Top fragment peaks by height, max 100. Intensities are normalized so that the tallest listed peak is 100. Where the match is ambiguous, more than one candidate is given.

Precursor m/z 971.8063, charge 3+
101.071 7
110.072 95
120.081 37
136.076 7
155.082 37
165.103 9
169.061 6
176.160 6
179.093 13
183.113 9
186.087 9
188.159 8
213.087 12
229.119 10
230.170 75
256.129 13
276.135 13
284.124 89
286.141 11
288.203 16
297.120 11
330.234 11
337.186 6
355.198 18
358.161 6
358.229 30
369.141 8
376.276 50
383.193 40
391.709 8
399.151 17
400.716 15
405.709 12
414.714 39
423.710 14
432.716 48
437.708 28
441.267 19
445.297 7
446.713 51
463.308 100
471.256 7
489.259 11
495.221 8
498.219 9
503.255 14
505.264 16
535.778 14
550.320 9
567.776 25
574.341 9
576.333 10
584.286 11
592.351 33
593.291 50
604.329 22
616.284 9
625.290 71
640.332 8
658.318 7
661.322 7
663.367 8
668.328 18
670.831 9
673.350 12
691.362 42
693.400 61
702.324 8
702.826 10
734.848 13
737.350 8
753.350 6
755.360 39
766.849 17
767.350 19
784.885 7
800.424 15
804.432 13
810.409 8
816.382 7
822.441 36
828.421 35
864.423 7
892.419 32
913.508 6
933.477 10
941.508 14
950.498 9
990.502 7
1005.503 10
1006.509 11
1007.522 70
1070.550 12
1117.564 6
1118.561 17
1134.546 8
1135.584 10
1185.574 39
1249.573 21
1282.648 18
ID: [+229.1629]-QM[+15.9949]YSHIEDPGEVFQGQETESK[+229.1629]
Confidence: very strong
Modifications: a TMT 6/10/11-plex tag on the N-terminus, oxidation on M2 and a TMT 6/10/11-plex tag on K21; Formula: C120[13C]8H195N29[15N]2O44S; Mass error: +2.3 ppm; Backbone bonds with an ion: 19 of 20; Protein match: Isoform 3 of Titin (Ttn, A2ASS6-3); Taxon: Mus musculus
Ions assigned:
mz,ion
101.071,imm(Q)
110.072,imm(H)
120.081,imm(F)
136.076,imm(Y)
155.082,int. PG
186.087,int. QG
213.087,int. DP
229.119,int. EV
230.170,intact tag
276.135,int. FQ
284.124,int. PGE
286.141,int. GEV
330.234,a_1
358.161,int. IED
358.229,b_1
376.276,y_1
383.193,int. PGEV
399.151,int. EDPG
437.708,b_5-H2O++
441.267,b_2-CH4SO
445.297,y_2-H2O
446.713,b_5++
463.308,y_2
495.221,int. HIED
503.255,b_6++
505.264,b_2
567.776,b_7++
574.341,y_3-H2O
592.351,y_3
604.329,b_3-CH4SO
616.284,b_8-H2O++
625.290,b_8++
640.332,a_3
658.318,int. PGEVFQ
668.328,b_3
691.362,y_10++
693.400,y_4
702.324,b_10++
702.826,b_10++ M+1
737.350,b_4-H2O
755.360,b_4
766.849,b_11++
767.350,b_11++ M+1
804.432,y_5-H2O
816.382,b_12++
822.441,y_5
828.421,b_5-CH4SO
864.423,a_5
892.419,b_5
933.477,y_6-NH3
941.508,b_6-CH4SO
950.498,y_6
990.502,y_7-NH3
1005.503,b_6
1006.509,b_6 M+1
1007.522,y_7
1070.550,b_7-CH4SO
1117.564,y_8-H2O
1118.561,y_8-NH3
1134.546,b_7
1135.584,y_8
1185.574,b_8-CH4SO
1249.573,b_8
1282.648,y_9

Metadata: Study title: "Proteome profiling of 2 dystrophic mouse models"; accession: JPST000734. Sample source (organism): Mus musculus. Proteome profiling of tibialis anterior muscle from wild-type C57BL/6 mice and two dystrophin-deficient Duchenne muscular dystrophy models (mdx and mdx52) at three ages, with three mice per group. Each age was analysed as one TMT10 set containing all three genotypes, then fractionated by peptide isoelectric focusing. The sample: strain: C57BL/6 background; material: tibialis anterior muscle; health: mixed: healthy and Duchenne muscular dystrophy models; time: 16 weeks of age; multiplexed genotypes: wild type, mdx, mdx52 (3 mice each); fraction: IEF fraction 33. Protein cleavage by trypsin. The mass spectrometer used was Q Exactive, with HCD as the fragmentation method.